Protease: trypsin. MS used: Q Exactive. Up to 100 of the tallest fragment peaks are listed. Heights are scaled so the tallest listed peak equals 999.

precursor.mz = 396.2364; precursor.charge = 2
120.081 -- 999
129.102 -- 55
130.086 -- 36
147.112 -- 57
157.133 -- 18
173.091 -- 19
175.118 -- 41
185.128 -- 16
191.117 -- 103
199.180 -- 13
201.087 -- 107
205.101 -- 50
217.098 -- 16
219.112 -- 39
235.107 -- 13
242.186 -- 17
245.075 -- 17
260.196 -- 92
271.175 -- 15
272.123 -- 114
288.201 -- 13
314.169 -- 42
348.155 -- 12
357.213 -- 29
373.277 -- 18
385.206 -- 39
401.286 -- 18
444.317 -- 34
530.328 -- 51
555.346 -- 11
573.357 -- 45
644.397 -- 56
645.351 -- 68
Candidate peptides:
* FAEAILK [99%]
Mass error: -0.8 ppm; Measured neutral mass: 790.458 Da; Order not fixed by the main ion series: none
Ion assignments:
mz,ion
120.08,imm F
129.10,y1-H2O
130.09,y1-NH3
147.11,y1
157.13,int AI-CO
173.09,int AE-CO
185.13,int AI
191.12,a2
201.09,int AE
219.11,b2
242.19,y2-H2O
260.20,y2
272.12,int AEA
314.17,int EAI
348.16,b3
373.28,y3
385.21,int AEAI
444.32,y4
555.35,y5-H2O
573.36,y5
644.40,y6